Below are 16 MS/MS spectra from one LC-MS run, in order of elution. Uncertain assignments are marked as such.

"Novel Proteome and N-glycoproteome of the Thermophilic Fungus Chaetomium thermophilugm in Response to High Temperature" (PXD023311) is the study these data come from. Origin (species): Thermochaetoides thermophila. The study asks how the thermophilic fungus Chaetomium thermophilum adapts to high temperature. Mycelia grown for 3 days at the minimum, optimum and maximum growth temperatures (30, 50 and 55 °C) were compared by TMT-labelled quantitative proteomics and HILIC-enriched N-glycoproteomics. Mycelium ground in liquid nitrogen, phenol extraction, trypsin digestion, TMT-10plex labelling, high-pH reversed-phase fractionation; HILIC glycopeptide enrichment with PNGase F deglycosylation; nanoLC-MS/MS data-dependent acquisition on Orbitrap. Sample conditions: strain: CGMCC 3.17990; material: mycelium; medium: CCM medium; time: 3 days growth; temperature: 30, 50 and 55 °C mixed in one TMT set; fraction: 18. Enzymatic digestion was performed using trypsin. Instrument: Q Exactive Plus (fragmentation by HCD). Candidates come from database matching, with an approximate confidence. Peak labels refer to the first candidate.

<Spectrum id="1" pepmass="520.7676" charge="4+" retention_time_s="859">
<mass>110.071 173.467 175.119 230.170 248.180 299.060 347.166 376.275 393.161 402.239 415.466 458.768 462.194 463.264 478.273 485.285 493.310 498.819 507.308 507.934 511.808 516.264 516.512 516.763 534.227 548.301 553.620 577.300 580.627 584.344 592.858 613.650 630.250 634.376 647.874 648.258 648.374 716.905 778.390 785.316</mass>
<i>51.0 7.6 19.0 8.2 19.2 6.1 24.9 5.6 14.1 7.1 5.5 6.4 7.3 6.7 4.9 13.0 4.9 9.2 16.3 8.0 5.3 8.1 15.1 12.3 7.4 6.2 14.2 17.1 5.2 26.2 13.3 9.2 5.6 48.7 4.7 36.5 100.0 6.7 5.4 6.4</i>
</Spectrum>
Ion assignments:
y1 +R	175.119
y3 +GD	347.166
y4 +N[Deamidated]	462.194
y6 +EG	648.258
y7 +H	785.316
y7^2+	393.161
y10^2+ +PGQ	534.227
b3 +[TMT6plex]-GFN	548.301
b5^2+ +VR	402.239
b7^2+ +PL	507.308
b9^2+ +PG	584.344
b10^2+ +Q	648.374
b11^2+ +H	716.905
b11^3+	478.273
y6-18	630.250
prec-18^4+	516.264
prec-17^4+	516.512
immonium H	110.071
cleaved tag	230.170
prec-17^4+ isotope	516.763
Call: [TMT6plex]-GFNVRPLPGQHEGN[Deamidated]GDR, probability 98%
Monoisotopic mass: 2079.0449 Da | Protein's organism: Chaetomium thermophilum

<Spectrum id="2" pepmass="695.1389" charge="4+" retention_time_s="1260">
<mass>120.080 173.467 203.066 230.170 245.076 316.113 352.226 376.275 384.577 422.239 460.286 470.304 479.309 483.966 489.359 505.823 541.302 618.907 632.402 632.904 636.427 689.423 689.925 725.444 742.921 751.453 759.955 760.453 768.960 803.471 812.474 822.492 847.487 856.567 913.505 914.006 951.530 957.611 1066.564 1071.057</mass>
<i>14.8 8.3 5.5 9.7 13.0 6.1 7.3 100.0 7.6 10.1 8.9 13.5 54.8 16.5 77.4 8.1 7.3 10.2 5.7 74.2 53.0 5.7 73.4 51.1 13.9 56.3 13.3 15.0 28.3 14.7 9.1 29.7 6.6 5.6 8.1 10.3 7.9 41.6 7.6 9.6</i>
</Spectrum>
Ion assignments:
y1 +K[TMT6plex]	376.275
y2 +I	489.359
y3 +F	636.427
y4 +D	751.453
y5 +A	822.492
y6 +E	951.530
y7 +D	1066.564
b4	856.567
b5 +T	957.611
b5^2+	479.309
b8^2+ +PPI	632.904
b9^2+ +N	689.925
b10^2+ +A	725.444
b11^2+ +S	768.960
b12^2+ +S	812.474
b14^2+ +SD	913.505
b17^2+ +EAD	1071.057
b5-18^2+	470.304
b11-18^2+	759.955
b11-17^2+	760.453
b12-18^2+	803.471
internal SD	203.066
internal DE	245.076
internal DEA	316.113
internal PPIN	422.239
immonium F	120.080
cleaved tag	230.170
b14^2+ isotope	914.006
Call: [TMT6plex]-K[TMT6plex]TPATPPINASSSDEADFIK[TMT6plex] picked at isotope +1, probability 99%
Monoisotopic mass: 2775.5263 Da | Protein's organism: Chaetomium thermophilum

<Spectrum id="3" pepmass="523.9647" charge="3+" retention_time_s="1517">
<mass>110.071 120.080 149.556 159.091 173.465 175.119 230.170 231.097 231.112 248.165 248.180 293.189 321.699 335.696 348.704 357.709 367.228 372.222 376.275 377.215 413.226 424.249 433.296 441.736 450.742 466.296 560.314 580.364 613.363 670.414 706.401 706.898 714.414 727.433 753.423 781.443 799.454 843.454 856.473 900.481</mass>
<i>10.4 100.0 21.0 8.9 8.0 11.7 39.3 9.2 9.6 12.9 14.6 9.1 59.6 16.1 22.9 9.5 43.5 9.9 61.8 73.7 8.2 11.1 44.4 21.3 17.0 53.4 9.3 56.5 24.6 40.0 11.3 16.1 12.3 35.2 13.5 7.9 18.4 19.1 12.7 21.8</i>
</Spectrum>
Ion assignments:
y1 +K[TMT6plex]	376.275
y3 +FF	670.414
y4 +E[Carbamidomethyl]	856.473
b1 +[TMT6plex]-H	367.228
b2 +V	466.296
b3 +F	613.363
b4 +T	714.414
b4^2+	357.709
b5 +E[Carbamidomethyl]	900.481
b5^2+	450.742
b4-18^2+	348.704
b5-18^2+	441.736
immonium H	110.071
immonium F	120.080
cleaved tag	230.170
Call: [TMT6plex]-HVFTE[Carbamidomethyl]FFK[TMT6plex], probability 30%

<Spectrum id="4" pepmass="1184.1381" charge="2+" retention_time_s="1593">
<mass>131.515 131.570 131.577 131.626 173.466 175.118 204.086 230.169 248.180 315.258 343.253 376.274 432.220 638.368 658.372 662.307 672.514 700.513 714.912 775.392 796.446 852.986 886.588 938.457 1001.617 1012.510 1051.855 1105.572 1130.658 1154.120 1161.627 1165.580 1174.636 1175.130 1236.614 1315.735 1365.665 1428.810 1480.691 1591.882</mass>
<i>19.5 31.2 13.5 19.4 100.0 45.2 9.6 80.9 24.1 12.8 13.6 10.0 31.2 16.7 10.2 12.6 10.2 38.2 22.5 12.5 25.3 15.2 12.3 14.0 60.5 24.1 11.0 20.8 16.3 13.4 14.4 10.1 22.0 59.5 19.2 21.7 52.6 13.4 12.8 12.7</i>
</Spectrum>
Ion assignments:
y1 +R	175.118
y3 +QE	432.220
y5 +TE	662.307
y6 +L	775.392
y7 +Y	938.457
y9 +NL	1165.580
y10 +A	1236.614
y11 +E	1365.665
y12 +D	1480.691
y14^2+ +K[TMT6plex]W	1012.510
b1 +[TMT6plex]-L	343.253
b2 +K[TMT6plex]	700.513
b3 +W	886.588
b4 +D	1001.617
b5 +E	1130.658
b7 +AN	1315.735
b7^2+	658.372
b8 +L	1428.810
b8^2+	714.912
b9 +Y	1591.882
b9^2+	796.446
b10^2+ +L	852.986
a1	315.258
a2	672.514
prec-18^2+	1174.636
prec-17^2+	1175.130
cleaved tag	230.169
Call: [TMT6plex]-LK[TMT6plex]WDEANLYLTEQER picked at isotope +1, probability 99%
Monoisotopic mass: 2365.2684 Da | Protein's organism: Chaetomium thermophilum

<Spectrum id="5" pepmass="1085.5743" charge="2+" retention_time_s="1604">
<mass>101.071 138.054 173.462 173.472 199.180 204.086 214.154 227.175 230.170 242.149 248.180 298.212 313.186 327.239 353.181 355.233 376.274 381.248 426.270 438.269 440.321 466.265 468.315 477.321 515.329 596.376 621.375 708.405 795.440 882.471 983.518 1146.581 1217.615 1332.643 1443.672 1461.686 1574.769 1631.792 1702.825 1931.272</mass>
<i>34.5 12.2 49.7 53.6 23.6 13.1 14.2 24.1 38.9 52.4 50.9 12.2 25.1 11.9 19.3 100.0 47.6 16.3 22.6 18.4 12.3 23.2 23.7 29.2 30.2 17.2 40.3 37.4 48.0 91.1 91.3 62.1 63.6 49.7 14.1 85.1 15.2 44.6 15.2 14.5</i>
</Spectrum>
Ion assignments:
y1 +K[TMT6plex]	376.274
y2 +T	477.321
y4 +GS	621.375
y5 +S	708.405
y6 +S	795.440
y7 +S	882.471
y8 +T	983.518
y9 +Y	1146.581
y10 +A	1217.615
y11 +D	1332.643
y12 +E	1461.686
y13 +I	1574.769
y14 +G	1631.792
y15 +A	1702.825
b2 +LL	227.175
b3 +Q	355.233
b4 +L	468.315
b6 +AG	596.376
y12-18	1443.672
a2	199.180
a3	327.239
a4	440.321
internal LQ-28	214.154
internal LQ	242.149
internal QLA	313.186
internal LQLA	426.270
immonium Q	101.071
cleaved tag	230.170
Call: LLQLAGIEDAYTSSSGSTK[TMT6plex], probability 99%
Monoisotopic mass: 2169.1368 Da | Protein's organism: Chaetomium thermophilum

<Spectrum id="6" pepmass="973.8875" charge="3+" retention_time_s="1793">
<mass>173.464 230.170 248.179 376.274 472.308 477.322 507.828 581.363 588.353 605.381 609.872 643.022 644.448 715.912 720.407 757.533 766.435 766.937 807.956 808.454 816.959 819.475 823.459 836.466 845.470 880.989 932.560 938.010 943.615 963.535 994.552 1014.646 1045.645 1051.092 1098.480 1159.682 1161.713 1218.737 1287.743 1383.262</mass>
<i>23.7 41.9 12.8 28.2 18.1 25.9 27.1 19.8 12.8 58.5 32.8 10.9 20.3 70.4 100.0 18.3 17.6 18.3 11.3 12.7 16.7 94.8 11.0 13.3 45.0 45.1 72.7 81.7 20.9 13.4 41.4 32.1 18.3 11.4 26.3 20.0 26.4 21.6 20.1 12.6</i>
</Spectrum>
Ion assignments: -
Call: no peptide assigned

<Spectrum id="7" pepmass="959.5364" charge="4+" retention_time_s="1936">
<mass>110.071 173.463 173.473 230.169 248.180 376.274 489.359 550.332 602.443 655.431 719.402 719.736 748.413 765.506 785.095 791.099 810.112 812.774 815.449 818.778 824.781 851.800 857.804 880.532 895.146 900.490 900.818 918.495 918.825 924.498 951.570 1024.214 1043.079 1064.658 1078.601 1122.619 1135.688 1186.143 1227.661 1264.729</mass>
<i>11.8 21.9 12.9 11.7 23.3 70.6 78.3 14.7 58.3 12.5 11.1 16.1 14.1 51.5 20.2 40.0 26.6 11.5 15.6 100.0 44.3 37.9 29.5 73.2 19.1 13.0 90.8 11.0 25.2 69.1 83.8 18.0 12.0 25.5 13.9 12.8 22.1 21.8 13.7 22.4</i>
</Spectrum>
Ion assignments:
y1 +K[TMT6plex]	376.274
y2 +I	489.359
y3 +L	602.443
y4 +Y	765.506
y5 +D	880.532
y6 +A	951.570
y7 +L	1064.658
y8 +A	1135.688
y9 +E	1264.729
b18^2+	1043.079
b19^2+ +A	1078.601
b19^3+	719.402
b20^3+ +S	748.413
b21^2+ +Q	1186.143
b21^3+	791.099
b22^3+ +T	824.781
b23^3+ +V	857.804
b24^3+ +E	900.818
b25^3+ +A	924.498
b28^3+ +LAD	1024.214
b22-18^2+	1227.661
immonium H	110.071
cleaved tag	230.169
b19^3+ isotope	719.736
Call: TK[TMT6plex]QAILIGHHGENTIAGNASQTVEALADYLIK[TMT6plex], probability 90%
Monoisotopic mass: 3834.1045 Da | Protein's organism: Chaetomium thermophilum

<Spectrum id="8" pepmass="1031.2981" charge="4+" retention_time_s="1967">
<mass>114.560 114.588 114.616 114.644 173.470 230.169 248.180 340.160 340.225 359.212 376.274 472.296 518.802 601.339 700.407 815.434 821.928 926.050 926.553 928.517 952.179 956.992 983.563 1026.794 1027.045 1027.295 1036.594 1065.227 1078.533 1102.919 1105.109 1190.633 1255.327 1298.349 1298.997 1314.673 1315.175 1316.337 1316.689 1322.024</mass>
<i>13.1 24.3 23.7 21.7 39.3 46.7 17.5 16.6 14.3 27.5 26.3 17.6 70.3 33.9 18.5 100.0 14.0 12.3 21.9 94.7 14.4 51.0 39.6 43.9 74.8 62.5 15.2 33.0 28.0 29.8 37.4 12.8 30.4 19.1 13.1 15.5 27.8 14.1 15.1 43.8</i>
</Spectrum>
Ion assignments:
y1 +K[TMT6plex]	376.274
y3^2+ +FR	340.225
y6 +VEE	1036.594
y6^2+	518.802
y11^2+	821.928
y14^2+ +GNV	956.992
y16^2+ +QD	1078.533
y18^2+ +K[TMT6plex]D	1314.673
y20^3+ +LI	952.179
y23^3+ +PNQ	1065.227
y24^3+ +L	1102.919
b1 +[TMT6plex]-E	359.212
b2 +I	472.296
b3 +E	601.339
b4 +V	700.407
b5 +D	815.434
b6 +L	928.517
b12^2+	926.050
b13^2+ +D	983.563
b15^2+ +QD	1105.109
b17^2+ +GN	1190.633
prec-17^4+	1026.794
internal PNQ	340.160
cleaved tag	230.169
b12^2+ isotope	926.553
prec-17^4+ isotope	1027.045
prec-17^4+ 2nd isotope	1027.295
y18^2+ isotope	1315.175
Call: [TMT6plex]-EIEVDLPNQLIK[TMT6plex]DQDGNVLC[Carbamidomethyl]AFDVEEFRK[TMT6plex] picked at isotope +1, probability 99%
Monoisotopic mass: 4120.1759 Da | Protein's organism: Chaetomium thermophilum

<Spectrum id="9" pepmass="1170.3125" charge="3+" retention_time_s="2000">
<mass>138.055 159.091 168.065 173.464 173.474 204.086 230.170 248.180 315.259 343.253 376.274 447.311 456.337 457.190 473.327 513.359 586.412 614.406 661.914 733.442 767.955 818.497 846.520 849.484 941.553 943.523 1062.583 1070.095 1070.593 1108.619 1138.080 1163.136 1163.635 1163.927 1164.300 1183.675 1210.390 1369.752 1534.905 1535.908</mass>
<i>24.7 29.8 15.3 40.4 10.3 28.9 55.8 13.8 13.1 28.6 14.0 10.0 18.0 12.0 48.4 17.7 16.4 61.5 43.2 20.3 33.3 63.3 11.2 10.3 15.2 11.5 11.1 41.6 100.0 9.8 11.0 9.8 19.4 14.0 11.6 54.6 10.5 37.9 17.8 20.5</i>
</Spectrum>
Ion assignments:
y1 +K[TMT6plex]	376.274
y2 +P	473.327
y5 +PTF	818.497
y7^2+ +FK[TMT6plex]	661.914
y9 +PD	1534.905
y9^2+	767.955
y10^2+ +Y	849.484
y12^2+ +TS	943.523
y15^2+ +PGV	1070.095
y16^2+ +W	1163.136
b1 +[TMT6plex]-L	343.253
b2 +L	456.337
b3 +G	513.359
b4 +T	614.406
b7 +PTE	941.553
b8 +E	1070.593
b9 +I	1183.675
b10 +W	1369.752
a1	315.259
a4	586.412
prec-17^3+	1164.300
internal PTEE	457.190
immonium W	159.091
cleaved tag	230.170
y16^2+ isotope	1163.635
y9 isotope	1535.908
Call: [TMT6plex]-LLGTPTEEIWPGVTSYPDFK[TMT6plex]PTFPK[TMT6plex] picked at isotope +1, probability 99%
Monoisotopic mass: 3506.9310 Da | Protein's organism: Chaetomium thermophilum

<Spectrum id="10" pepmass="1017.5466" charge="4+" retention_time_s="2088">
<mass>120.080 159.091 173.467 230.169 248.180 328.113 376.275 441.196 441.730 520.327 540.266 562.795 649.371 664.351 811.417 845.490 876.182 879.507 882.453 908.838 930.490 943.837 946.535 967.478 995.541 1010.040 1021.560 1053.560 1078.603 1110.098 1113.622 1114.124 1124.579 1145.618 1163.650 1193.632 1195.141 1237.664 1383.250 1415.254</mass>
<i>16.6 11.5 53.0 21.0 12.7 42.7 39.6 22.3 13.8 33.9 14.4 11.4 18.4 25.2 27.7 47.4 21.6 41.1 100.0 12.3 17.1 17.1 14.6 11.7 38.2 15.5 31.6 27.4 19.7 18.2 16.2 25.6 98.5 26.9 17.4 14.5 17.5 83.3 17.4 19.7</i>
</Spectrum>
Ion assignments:
y1 +K[TMT6plex]	376.275
y3 +GS	520.327
y4 +E	649.371
y6 +PV	845.490
y7 +T	946.535
y12^2+	879.507
y14^2+ +NM[Oxidation]	1010.040
y15^2+ +S	1053.560
y16^2+ +L	1110.098
y17^2+ +A	1145.618
y22^2+	1415.254
y22^3+	943.837
b4	664.351
b5 +F	811.417
b6 +A	882.453
b7 +I	995.541
b8 +E	1124.579
b9 +I	1237.664
y15-64^2+	1021.560
y17-64^2+	1113.622
y22-64^2+	1383.250
internal PDD	328.113
internal IPDD	441.196
internal PDDLV	540.266
immonium F	120.080
cleaved tag	230.169
y17-64^2+ isotope	1114.124
Call: [TMT6plex]-ATFDFAIEIPDDLVALSNM[Oxidation]PVK[TMT6plex]EETPVEGSK[TMT6plex] picked at isotope +1, probability 99%
Monoisotopic mass: 4065.1477 Da | Protein's organism: Chaetomium thermophilum

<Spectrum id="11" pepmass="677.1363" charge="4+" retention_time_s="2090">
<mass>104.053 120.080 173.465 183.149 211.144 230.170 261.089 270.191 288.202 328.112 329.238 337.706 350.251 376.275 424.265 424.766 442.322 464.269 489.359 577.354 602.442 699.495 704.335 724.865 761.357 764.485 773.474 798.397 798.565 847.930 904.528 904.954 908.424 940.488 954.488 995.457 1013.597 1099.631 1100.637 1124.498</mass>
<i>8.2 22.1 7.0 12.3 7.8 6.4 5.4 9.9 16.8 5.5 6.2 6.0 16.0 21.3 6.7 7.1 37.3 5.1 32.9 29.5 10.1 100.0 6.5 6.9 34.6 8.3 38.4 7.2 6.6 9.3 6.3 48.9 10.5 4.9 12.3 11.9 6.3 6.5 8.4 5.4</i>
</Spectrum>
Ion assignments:
y1 +K[TMT6plex]	376.275
y2 +I	489.359
y3 +I	602.442
y4 +P	699.495
y4^2+	350.251
y5 +V	798.565
b1 +[TMT6plex]-V	329.238
b2 +L	442.322
b5 +PPQ	764.485
b8 +TFS	1099.631
internal LP-28	183.149
internal LP	211.144
immonium F	120.080
cleaved tag	230.170
b8 isotope	1100.637
Call: [TMT6plex]-VLPPQTFSPDDFVNVVPIIK[TMT6plex] with a sodium ion in place of a proton (+21.982 Da) (unlocalised), probability 40%

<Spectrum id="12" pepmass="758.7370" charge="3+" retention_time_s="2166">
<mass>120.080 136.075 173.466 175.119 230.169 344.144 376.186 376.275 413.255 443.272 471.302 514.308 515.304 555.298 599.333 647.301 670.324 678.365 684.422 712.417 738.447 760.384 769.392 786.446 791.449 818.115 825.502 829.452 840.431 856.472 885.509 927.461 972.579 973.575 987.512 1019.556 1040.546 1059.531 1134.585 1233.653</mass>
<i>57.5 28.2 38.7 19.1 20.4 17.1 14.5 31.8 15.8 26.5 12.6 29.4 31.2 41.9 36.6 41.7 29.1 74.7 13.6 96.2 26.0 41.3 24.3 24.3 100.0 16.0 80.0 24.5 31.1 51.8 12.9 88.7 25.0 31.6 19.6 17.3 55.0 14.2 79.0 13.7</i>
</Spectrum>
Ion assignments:
y1 +R	175.119
y5	555.298
y6 +D	670.324
y7 +V	769.392
y8 +A	840.431
y9 +S	927.461
y10 +L	1040.546
b3 +[TMT6plex]-ADV	515.304
b4 +Y	678.365
b5 +L	791.449
b7 +LD	1019.556
b8 +D	1134.585
b9 +V	1233.653
internal LDD	344.144
immonium Y	136.075
cleaved tag	230.169
Call: [TMT6plex]-ADVYLLDDVLSAVDSHVGR picked at isotope +1, probability 99%
Monoisotopic mass: 2272.1902 Da | Protein's organism: Chaetomium thermophilum

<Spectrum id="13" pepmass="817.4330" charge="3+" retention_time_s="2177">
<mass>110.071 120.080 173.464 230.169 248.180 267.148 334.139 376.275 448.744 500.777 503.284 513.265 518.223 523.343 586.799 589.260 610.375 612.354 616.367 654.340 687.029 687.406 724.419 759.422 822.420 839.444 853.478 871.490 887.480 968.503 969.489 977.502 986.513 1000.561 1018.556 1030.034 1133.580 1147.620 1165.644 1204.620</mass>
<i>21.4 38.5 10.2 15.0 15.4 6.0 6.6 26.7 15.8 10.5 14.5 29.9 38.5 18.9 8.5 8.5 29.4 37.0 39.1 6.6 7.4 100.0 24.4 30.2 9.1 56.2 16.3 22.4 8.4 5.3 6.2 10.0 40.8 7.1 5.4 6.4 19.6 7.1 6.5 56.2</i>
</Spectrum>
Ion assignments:
y1 +K[TMT6plex]	376.275
y2 +F	523.343
y3 +S	610.375
y4 +N	724.419
y5 +N[Deamidated]	839.444
y6 +F	986.513
y7 +F	1133.580
b2 +[TMT6plex]-C[Carbamidomethyl]I	503.284
b3 +I	616.367
b4 +A	687.406
b6 +PS	871.490
b7 +F	1018.556
b9 +AD	1204.620
y5-17	822.420
y6-18	968.503
y6-17	969.489
b6-18	853.478
internal FAD	334.139
internal PSFAD	518.223
immonium F	120.080
cleaved tag	230.169
Call: [TMT6plex]-C[Carbamidomethyl]IIAPSFADIFFN[Deamidated]NSFK[TMT6plex], probability 95%
Monoisotopic mass: 2449.2758 Da | Protein's organism: Chaetomium thermophilum

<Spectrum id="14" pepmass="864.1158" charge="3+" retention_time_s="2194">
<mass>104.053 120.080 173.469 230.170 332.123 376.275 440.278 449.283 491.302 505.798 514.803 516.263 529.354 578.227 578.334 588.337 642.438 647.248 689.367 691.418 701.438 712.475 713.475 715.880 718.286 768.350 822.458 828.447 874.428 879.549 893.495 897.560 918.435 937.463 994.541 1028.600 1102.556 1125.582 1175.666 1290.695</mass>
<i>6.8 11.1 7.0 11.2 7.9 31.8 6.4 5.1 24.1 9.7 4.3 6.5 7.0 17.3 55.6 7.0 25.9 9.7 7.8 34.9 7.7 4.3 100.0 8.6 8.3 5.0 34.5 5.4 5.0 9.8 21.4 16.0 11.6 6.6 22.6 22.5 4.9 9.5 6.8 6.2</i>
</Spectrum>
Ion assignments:
y1 +K[TMT6plex]	376.275
y2 +D	491.302
y3 +S	578.334
y4 +L	691.418
y5 +M	822.458
y6 +A	893.495
y7 +T	994.541
b3 +[TMT6plex]-VVT	529.354
b4 +I	642.438
b5 +A	713.475
b7 +PS	897.560
b8 +M	1028.600
b9 +F	1175.666
b10 +D	1290.695
b7-18	879.549
internal PSMFD	578.227
immonium M	104.053
immonium F	120.080
cleaved tag	230.170
Call: [TMT6plex]-VVTIAPSMFDSAM[Oxidation]TAMLSDK[TMT6plex] picked at isotope +1, probability 99%
Monoisotopic mass: 2588.3306 Da | Protein's organism: Chaetomium thermophilum

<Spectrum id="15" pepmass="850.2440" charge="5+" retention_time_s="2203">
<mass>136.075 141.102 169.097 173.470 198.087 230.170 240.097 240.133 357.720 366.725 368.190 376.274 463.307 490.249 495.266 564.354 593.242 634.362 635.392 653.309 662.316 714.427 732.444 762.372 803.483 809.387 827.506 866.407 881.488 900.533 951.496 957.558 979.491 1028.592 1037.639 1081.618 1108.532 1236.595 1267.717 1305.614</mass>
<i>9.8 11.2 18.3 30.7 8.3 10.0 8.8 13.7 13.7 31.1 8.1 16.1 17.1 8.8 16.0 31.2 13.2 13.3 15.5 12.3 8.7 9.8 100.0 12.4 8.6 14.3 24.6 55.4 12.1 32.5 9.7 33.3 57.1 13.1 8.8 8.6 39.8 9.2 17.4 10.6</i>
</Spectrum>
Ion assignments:
y1 +K[TMT6plex]	376.274
y2 +S	463.307
y3 +T	564.354
y4 +A	635.392
y5 +P	732.444
y5^2+	366.725
y6 +A	803.483
y7 +P	900.533
y8 +G	957.558
y9 +A	1028.592
y12 +PAA	1267.717
y12^2+	634.362
b5	809.387
b6 +G	866.407
b7 +L	979.491
b8 +E	1108.532
b9 +Q	1236.595
y5-18	714.427
y5-18^2+	357.720
y10-18	1081.618
b10-18	1305.614
a7	951.496
internal AP-28	141.102
internal AP	169.097
internal APA	240.133
internal PAAAG	368.190
immonium Y	136.075
cleaved tag	230.170
Call: [TMT6plex]-VYSDDGLEQSVTPLVC[Carbamidomethyl]VLQAVYQNAPAAAGPAPATSK[TMT6plex] picked at isotope +1, probability 35%; or [TMT6plex]-VYSDDGLEQSVTPLVC[Carbamidomethyl]VLQAVYQN[Deamidated]APAAAGPAPATSK[TMT6plex], probability 35%; or [TMT6plex]-VYSDDGLEQSVTPLVC[Carbamidomethyl]VLQ[Deamidated]AVYQNAPAAAGPAPATSK[TMT6plex], probability 10%; or [TMT6plex]-VYSDDGLEQSVTPLVC[Carbamidomethyl]VLQAVYQ[Deamidated]NAPAAAGPAPATSK[TMT6plex], probability 10%
Protein's organism: Chaetomium thermophilum

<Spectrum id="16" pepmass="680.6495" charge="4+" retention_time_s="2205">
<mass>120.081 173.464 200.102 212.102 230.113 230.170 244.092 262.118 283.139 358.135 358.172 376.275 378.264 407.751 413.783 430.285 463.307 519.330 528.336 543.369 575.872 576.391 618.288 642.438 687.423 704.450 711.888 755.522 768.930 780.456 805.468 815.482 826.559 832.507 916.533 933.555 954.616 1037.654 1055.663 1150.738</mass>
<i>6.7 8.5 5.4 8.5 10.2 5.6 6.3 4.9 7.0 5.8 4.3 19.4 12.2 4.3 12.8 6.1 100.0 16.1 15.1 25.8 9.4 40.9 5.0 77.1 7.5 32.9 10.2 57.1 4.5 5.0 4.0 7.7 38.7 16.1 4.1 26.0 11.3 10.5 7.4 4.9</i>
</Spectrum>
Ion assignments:
y1 +K[TMT6plex]	376.275
y2 +S	463.307
y3 +I	576.391
y4 +Q	704.450
y5 +Q	832.507
y6 +T	933.555
b2 +[TMT6plex]-TV	430.285
b3 +L	543.369
b4 +V	642.438
b5 +L	755.522
b6 +A	826.559
b7 +Q	954.616
b8 +T	1055.663
y4-17	687.423
y5-17	815.482
y5-18^2+	407.751
y6-17	916.533
b8-18	1037.654
b9-18	1150.738
internal AQ	200.102
internal QT-18	212.102
internal QT	230.113
internal NE	244.092
internal FN	262.118
internal NEN	358.135
internal TQQ	358.172
immonium F	120.081
cleaved tag	230.170
Call: [TMT6plex]-TVLVLAQTLFNENITQQISK[TMT6plex] picked at isotope +1, probability 95%
Monoisotopic mass: 2717.5733 Da | Protein's organism: Chaetomium thermophilum